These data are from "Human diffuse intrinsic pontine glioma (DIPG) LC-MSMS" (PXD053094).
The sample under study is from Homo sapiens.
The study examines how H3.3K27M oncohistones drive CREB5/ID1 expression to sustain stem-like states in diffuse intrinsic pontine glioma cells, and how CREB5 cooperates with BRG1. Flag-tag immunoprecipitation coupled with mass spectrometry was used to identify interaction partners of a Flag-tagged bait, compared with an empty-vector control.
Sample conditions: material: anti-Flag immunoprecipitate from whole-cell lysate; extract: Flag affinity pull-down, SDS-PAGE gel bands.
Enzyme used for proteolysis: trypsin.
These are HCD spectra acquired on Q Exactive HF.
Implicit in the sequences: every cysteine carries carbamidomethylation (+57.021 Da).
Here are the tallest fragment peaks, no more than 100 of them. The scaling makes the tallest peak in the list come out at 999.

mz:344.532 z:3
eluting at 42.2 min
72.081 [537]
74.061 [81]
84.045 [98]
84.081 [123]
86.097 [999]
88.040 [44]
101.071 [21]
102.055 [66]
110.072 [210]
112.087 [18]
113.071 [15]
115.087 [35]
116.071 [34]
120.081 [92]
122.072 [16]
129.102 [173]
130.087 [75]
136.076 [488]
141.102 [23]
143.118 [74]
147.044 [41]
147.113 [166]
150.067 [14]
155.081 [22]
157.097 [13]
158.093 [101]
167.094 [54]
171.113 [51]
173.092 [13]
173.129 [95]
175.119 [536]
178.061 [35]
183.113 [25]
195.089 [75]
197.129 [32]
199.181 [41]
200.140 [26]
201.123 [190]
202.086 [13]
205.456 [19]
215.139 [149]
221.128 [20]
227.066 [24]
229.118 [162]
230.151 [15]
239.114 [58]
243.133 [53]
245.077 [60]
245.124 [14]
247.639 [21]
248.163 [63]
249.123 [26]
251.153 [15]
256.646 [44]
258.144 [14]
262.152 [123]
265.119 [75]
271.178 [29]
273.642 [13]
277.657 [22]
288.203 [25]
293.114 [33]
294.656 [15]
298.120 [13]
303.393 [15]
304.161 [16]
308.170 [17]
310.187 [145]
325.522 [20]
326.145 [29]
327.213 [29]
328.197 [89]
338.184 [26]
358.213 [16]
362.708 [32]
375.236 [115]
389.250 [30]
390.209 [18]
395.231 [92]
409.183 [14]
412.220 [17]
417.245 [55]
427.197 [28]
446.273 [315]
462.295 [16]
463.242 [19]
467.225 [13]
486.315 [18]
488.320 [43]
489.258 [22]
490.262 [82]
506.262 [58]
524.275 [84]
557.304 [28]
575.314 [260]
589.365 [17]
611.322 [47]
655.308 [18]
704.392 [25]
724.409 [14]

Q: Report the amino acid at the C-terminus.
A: Residue: arginine (R).

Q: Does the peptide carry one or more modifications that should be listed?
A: No modification to report.

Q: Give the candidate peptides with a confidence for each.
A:
1) GHLLGHLER [very high]

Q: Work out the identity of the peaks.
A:
mz,ion
84.045,imm. E-H2O
86.097,imm. L/I
102.055,imm. E
110.072,imm. H
112.087,imm. R-NH3
158.093,y1-NH3
167.094,a2
175.119,y1
195.089,b2
277.657,y4²⁺
304.161,y2
308.170,b3
325.522,y8³⁺
362.708,y6²⁺
417.245,y3
611.322,y5
724.409,y6